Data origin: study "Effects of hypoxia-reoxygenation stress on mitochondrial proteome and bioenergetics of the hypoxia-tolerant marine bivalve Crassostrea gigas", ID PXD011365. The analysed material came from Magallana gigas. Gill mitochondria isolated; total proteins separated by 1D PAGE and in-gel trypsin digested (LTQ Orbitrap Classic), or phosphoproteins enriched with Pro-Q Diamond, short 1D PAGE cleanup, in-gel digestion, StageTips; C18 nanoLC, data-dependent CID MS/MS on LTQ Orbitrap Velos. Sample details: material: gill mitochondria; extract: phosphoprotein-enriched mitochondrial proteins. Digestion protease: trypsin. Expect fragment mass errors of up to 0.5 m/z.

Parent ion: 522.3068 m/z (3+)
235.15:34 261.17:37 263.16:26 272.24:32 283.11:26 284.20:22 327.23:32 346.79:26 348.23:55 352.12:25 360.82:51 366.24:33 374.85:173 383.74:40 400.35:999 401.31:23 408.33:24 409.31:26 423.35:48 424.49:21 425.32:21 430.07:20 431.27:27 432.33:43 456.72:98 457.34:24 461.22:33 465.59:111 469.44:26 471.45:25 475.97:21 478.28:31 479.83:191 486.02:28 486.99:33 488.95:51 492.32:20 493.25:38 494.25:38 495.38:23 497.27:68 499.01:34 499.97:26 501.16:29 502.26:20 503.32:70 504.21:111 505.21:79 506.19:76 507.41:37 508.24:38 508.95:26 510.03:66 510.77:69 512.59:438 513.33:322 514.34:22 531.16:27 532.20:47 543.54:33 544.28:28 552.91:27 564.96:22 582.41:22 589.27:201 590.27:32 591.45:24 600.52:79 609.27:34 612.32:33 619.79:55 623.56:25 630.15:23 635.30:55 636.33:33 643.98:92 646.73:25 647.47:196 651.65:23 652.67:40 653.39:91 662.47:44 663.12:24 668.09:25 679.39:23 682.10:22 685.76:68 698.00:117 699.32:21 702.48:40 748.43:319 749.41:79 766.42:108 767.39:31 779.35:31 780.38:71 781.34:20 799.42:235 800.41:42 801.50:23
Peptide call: GLTPNGLLPLGALSGGK - 99%
Modified residues: none; Elemental formula: C70H121N19O21; Mass error: +0.1 ppm; Intensity explained: 53%; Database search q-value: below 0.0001
Annotation:
ion	m/z
y9++	400.35
y11++	513.33
b8-H2O+	748.43
y9+	799.42
y7+	589.27
y14++	647.47
b10-H2O++	479.83
b8-H2O++	374.85
y15++	698.00
y11-H2O++	504.21
b8+	766.42
y10++	456.72
b14-H2O++	643.98
b7+	653.39
b8-H2O+ iso1	749.41
y4+	348.23
y9+ iso1	800.41
y8+	702.48
y3+	261.17
y5+	461.22
y7+ iso1	590.27
b8+ iso1	767.39